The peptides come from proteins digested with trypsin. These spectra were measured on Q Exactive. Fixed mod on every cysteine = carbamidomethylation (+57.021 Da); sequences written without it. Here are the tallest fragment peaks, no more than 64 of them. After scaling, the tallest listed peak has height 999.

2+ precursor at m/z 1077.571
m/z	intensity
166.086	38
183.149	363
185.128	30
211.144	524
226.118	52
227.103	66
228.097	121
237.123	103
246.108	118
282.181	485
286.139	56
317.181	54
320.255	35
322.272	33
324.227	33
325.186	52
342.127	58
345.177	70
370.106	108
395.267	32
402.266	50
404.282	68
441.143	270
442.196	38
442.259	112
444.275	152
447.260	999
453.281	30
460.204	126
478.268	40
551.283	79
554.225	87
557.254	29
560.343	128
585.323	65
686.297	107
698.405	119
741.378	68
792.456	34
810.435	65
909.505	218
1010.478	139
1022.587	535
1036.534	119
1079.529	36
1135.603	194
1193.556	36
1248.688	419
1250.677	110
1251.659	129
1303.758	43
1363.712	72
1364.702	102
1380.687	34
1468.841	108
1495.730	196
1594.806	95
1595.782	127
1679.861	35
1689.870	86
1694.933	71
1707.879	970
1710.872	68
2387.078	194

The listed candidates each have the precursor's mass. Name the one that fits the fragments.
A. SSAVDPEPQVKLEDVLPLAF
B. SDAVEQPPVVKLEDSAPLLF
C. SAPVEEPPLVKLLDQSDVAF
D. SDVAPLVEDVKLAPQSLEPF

Answer: A
b and y ions matched: 17 for A, 3 for B, 3 for C and 1 for D.

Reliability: 99%
Fragment assignments: 447.260 = y4 | 1707.879 = b16 | 211.144 = LP internal | 282.181 = PLA internal | 183.149 = LP-CO internal | 1495.730 = b14 | 1010.478 = b10 | 1251.659 = b12 | 560.343 = y5 | 460.204 = b5 | 228.097 = b3-H2O | 246.108 = b3 | 1468.841 = y13 | 686.297 = b7 | 237.123 = y2 | 1594.806 = b15 | 1689.870 = b16-H2O | 551.283 = PEPQV internal | 1694.933 = y15 | 345.177 = b4 | 227.103 = PE internal | 342.127 = DPE internal | 286.139 = AVD internal | 317.181 = a4 | 226.118 = PQ internal | 325.186 = PQV internal | 442.196 = b5-H2O | 166.086 = y1 | 1380.687 = b13 | 324.227 = LPL internal | 395.267 = LPLA internal | 453.281 = PQVK internal | 185.128 = LA internal | 557.254 = b6